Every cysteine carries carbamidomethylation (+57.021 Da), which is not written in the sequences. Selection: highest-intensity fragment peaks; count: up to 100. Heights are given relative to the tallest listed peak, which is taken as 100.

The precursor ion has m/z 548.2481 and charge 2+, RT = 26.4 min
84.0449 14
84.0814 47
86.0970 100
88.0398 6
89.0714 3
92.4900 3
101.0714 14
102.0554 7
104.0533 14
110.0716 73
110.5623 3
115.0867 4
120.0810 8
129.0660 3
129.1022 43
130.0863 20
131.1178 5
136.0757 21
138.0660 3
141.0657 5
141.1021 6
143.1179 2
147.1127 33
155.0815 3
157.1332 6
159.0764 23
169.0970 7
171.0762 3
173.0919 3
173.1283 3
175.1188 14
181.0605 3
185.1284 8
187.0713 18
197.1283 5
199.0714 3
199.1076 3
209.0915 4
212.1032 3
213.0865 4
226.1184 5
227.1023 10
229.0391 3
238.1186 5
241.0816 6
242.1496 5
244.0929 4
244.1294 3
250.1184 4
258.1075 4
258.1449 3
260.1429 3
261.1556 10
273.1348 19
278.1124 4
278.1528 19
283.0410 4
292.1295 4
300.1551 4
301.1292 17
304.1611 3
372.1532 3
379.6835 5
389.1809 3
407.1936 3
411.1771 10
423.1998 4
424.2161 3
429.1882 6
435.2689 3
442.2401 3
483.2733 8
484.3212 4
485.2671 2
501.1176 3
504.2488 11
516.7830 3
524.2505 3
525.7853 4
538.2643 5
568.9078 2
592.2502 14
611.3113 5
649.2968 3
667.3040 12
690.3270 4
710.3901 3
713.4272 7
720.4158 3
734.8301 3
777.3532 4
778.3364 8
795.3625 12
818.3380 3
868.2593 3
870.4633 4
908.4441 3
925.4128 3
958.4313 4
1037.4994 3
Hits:
1. HYQYPEMK: near certain, 99%
PTMs: none
Molecular formula: C50H70N12O14S
Precursor mass error: -3.5 ppm
Matched intensity: 50%
Protein match: ATP-binding cassette sub-family E member 1 (ABCE1, A0A671TQV9)
Position in protein: 420-427
Observed mass: 1094.482 Da
Residues the ladder does not order: none
Peak annotations: 84.0449 imm E-18, 84.0814 imm K-17, 101.0714 imm Q, 102.0554 imm E, 104.0533 imm M, 110.0716 imm H, 129.1022 y1-18, 130.0863 y1-17, 136.0757 imm Y, 147.1127 y1, 260.1429 y2-18, 273.1348 a2, 278.1528 y2, 301.1292 b2, 389.1809 y3-18, 407.1936 y3, 411.1771 b3-18, 429.1882 b3, 504.2488 y4, 592.2502 b4, 649.2968 y5-18, 667.3040 y5, 777.3532 y6-18, 778.3364 y6-17, 795.3625 y6, 818.3380 b6, 958.4313 y7

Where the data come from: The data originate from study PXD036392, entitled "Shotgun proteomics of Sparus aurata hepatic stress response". Derived from Sparus aurata. Recorded for this sample: material: liver; trial: overcrowding; time: 54 days. Proteolysis: trypsin. MS instrument: Q Exactive.